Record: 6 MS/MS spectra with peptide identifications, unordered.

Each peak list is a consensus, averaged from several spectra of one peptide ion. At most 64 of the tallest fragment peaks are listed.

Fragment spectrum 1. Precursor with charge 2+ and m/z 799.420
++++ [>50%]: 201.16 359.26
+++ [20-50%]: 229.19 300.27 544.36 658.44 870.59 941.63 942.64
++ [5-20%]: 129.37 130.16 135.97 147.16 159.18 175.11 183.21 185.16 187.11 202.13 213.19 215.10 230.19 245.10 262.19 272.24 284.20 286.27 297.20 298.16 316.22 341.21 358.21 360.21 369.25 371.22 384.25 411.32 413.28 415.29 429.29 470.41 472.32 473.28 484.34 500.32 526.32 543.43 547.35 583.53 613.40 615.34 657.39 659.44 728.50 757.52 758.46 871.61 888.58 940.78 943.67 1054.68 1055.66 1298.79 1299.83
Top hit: DLADEIALVDALPDK 99%
Identified fragments: 147.16 is y(1); 201.16 is a(2); 229.19 is b(2); 262.19 is y(2); 272.24 is a(3); 300.27 is b(3); 359.26 is y(3); 360.21 is y(3)+i; 415.29 is b(4); 472.32 is y(4); 526.32 is b(5)-H2O; 543.43 is y(5); 544.36 is b(5); 657.39 is b(6); 658.44 is y(6); 659.44 is y(6)+i; 728.50 is b(7); 757.52 is y(7); 758.46 is y(7)+i; 870.59 is y(8); 871.61 is y(8)+i; 940.78 is b(9); 941.63 is y(9); 942.64 is y(9)+i; 1054.68 is y(10); 1298.79 is y(12); 1299.83 is y(12)+i

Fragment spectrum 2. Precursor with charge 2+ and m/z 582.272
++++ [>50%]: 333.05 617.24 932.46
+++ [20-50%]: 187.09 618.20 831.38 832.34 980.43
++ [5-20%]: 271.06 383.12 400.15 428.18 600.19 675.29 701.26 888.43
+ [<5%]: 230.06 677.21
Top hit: C[Carbamidomethyl]ATITPDETR 90%
Identified fragments: 333.05 is b(3); 428.18 is b(4)-H2O; 600.19 is y(5)-NH3; 617.24 is y(5); 618.20 is y(5)+i; 701.26 is y(6)-NH3; 831.38 is y(7); 832.34 is y(7)+i; 888.43 is b(8); 932.46 is y(8)

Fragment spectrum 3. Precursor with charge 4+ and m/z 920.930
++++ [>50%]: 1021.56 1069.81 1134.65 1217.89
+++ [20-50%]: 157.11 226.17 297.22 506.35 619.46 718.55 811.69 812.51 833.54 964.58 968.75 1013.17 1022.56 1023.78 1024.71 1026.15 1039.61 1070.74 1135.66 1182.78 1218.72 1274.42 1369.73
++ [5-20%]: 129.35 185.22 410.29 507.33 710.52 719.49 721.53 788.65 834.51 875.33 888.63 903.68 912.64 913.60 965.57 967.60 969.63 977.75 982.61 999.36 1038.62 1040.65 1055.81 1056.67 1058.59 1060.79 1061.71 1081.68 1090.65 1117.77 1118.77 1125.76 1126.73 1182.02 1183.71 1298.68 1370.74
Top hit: AIQDC[Carbamidomethyl]GFEHPSEVQHEC[Carbamidomethyl]IPQAILGMDVIC[Carbamidomethyl]QAK 90%
Identified fragments: 185.22 is b(2); 410.29 is b(4)-H2O; 506.35 is y(4); 507.33 is y(4)+i; 619.46 is y(5); 718.55 is y(6); 788.65 is b(20)^3; 833.54 is y(7); 834.51 is y(7)+i; 875.33 is y(23)^3; 964.58 is y(8); 965.57 is y(8)+i; 1013.17 is b(17)^2; 1021.56 is y(9); 1022.56 is y(9)+i; 1058.59 is b(9); 1060.79 is b(18)-H2O^2; 1069.81 is b(18)^2; 1134.65 is y(10); 1135.66 is y(10)+i; 1182.02 is b(20)^2; 1217.89 is b(21)^2; 1274.42 is b(22)^2

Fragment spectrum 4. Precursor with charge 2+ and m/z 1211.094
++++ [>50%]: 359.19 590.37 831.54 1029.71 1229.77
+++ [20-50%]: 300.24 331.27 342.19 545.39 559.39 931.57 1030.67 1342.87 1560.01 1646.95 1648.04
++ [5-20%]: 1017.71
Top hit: DNELSSESGC[Carbamidomethyl]LSIVVLGASGDLAK 90%
Identified fragments: 331.27 is y(3); 342.19 is b(3)-NH3; 359.19 is b(3); 559.39 is b(5); 590.37 is y(6); 831.54 is y(9); 1029.71 is y(11); 1030.67 is y(11)+i; 1229.77 is y(13); 1342.87 is y(14); 1560.01 is y(16); 1646.95 is y(17); 1648.04 is y(17)+i

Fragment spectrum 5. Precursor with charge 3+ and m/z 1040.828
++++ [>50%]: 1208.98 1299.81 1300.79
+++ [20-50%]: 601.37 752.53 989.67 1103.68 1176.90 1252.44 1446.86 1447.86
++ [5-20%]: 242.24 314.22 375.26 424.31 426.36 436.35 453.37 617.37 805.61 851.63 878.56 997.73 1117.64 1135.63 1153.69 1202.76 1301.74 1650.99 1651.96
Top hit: ATIANM[Oxidation]SPEYGATM[Oxidation]GFFPVDHVTLDYLK 90%
Identified fragments: 242.24 is y(2)-H2O; 426.36 is y(7)^2; 453.37 is b(5)-H2O; 601.37 is b(6)-NH3; 752.53 is y(6); 851.63 is y(7); 878.56 is y(23)-H2O^3 or y(23)-NH3^3; 1103.68 is y(9); 1135.63 is b(21)^2; 1202.76 is y(10); 1208.98 is y(21)^2; 1252.44 is y(22)^2; 1299.81 is y(11); 1300.79 is y(11)+i; 1446.86 is y(12); 1447.86 is y(12)+i; 1650.99 is y(14); 1651.96 is y(14)+i

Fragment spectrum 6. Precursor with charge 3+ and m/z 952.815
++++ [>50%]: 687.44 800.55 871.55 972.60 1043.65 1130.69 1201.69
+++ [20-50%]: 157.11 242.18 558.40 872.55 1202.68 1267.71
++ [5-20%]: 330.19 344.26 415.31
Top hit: DKYPSITYADLFQLASATAIEEAGGPK 90%
Identified fragments: 344.26 is y(7)^2; 558.40 is y(6); 687.44 is y(7); 800.55 is y(8); 871.55 is y(9); 872.55 is y(9)+i; 972.60 is y(10); 1043.65 is y(11); 1130.69 is y(12); 1201.69 is y(13); 1202.68 is y(13)+i; 1267.71 is b(11)

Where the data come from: Source organism: Zea mays. Fragmentation mode: HCD. Low-resolution MS/MS; allow 0.5 m/z on fragment masses.